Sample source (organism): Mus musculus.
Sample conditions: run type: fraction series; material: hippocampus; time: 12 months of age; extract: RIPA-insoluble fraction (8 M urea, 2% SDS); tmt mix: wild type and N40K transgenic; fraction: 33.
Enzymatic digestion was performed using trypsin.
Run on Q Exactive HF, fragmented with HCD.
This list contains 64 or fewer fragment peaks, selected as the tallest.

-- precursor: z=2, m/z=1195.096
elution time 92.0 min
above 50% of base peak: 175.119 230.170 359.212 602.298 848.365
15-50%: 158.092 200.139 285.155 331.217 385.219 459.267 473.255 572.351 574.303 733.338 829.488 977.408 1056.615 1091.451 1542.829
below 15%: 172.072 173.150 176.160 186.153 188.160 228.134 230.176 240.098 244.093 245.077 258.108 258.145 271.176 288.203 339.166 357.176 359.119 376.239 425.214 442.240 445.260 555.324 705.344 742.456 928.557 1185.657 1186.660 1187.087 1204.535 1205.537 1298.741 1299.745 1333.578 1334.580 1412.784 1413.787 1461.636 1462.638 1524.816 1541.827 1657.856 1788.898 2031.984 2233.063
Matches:
1) [TMT6plex]-ENEMDENLEQVSGIIGNLR (prob. 99%)
Calculated monoisotopic mass: 2388.1794 Da; Intensity explained: 87%; Protein match: Synaptosomal-associated protein 25 (Snap25, P60879); Residues: 143-161; Measured neutral mass: 2388.177 Da
Fragment assignments:
175.119	y1+
288.203	y2+
459.267	y4+
572.351	y5+
742.456	y7+
829.488	y8+
928.557	y9+
1056.615	y10+
1185.657	y11+
1298.741	y12+
1412.784	y13+
1541.827	y14+
359.212	b1+
473.255	b2+
602.298	b3+
733.338	b4+
848.365	b5+
977.408	b6+
1091.451	b7+
1204.535	b8+
1333.578	b9+
1461.636	b10+
158.092	y1-NH3+
271.176	y2-NH3+
385.219	y3-NH3+
442.240	y4-NH3+
555.324	y5-NH3+
331.217	a1+
445.260	a2+
574.303	a3+
705.344	a4+
172.072	internal-GN
200.139	internal-NL-CO
228.134	internal-NL
240.098	internal-EQ-H2O
244.093	internal-NE
245.077	internal-DE
258.108	internal-EQ
258.145	internal-SGI
285.155	internal-IGN
339.166	internal-ENL-H2O
357.176	internal-ENL
359.119	internal-DEN
230.170	whole tag
1186.660	y11+ isotope
1205.537	b8+ isotope
1299.745	y12+ isotope
1334.580	b9+ isotope
1462.638	b10+ isotope